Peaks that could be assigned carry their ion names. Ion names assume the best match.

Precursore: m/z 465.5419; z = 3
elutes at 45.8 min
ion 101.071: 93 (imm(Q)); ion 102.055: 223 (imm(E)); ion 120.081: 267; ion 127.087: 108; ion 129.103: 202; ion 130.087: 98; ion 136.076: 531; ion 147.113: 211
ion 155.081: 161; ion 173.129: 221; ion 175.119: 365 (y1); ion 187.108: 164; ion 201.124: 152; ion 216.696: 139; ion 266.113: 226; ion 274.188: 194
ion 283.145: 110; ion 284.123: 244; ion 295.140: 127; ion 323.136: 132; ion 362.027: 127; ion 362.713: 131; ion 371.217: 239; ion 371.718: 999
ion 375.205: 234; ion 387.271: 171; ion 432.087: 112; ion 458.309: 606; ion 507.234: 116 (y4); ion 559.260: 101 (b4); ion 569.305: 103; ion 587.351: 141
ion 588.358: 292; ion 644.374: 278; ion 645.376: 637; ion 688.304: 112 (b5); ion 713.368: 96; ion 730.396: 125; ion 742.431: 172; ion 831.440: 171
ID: RSWEEAETQCR
Posterior probability: 70%
Precursor neutral mass: 1393.604 Da

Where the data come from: The sample under study is from Homo sapiens. Recorded for this sample: material: brain tissue; clinical group: idiopathic Parkinson's disease. Protein digestion was performed with trypsin. Instrument: Q Exactive HF, HCD.